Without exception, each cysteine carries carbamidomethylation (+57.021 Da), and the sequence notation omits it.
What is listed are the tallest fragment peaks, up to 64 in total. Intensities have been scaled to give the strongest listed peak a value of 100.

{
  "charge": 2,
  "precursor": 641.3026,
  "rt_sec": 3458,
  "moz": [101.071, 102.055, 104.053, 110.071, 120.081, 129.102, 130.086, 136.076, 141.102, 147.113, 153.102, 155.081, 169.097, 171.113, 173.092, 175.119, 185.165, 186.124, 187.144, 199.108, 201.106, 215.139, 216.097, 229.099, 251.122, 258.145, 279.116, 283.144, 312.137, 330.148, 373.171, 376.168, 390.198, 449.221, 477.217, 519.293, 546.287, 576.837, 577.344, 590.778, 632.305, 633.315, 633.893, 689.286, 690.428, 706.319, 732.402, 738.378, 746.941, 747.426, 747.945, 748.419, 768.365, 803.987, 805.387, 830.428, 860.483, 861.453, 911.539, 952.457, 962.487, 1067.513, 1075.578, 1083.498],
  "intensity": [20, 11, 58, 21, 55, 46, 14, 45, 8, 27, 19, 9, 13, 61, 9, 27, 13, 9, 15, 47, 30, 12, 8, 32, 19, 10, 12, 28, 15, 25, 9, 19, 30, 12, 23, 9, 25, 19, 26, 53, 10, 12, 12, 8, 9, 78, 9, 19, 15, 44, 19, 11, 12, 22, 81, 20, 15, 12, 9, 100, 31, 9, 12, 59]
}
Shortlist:
1) TPMFVCGVNEK 0.99
Molecular formula: C55H88N14O17S2 | Mass error: +1.0 ppm | Neutral mass: 1280.591 Da | Order taken from the database: G7-V8, N9-E10
Matched peaks: 102.06 immonium E, 104.05 immonium M, 120.08 immonium F, 129.10 y1-H2O, 130.09 y1-NH3, 147.11 y1, 171.11 a2, 199.11 b2, 201.11 PM-CO internal, 229.10 PM internal, 251.12 MF-CO internal, 258.15 y2-H2O, 279.12 MF internal, 312.14 b3-H2O, 330.15 b3, 373.17 y3-NH3, 376.17 PMF internal, 390.20 y3, 449.22 a4, 477.22 b4, 546.29 y5, 590.78 y10++, 689.29 y6-NH3, 706.32 y6, 805.39 y7, 952.46 y8, 1083.50 y9

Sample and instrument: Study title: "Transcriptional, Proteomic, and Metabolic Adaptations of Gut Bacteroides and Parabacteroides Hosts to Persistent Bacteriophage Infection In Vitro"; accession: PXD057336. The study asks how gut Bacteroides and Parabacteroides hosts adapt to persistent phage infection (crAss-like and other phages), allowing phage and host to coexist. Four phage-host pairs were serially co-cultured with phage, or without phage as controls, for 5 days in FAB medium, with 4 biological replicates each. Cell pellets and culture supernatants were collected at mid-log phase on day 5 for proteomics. Proteolytic enzyme: trypsin. Fragmentation by HCD; spectra measured on Orbitrap Exploris 480.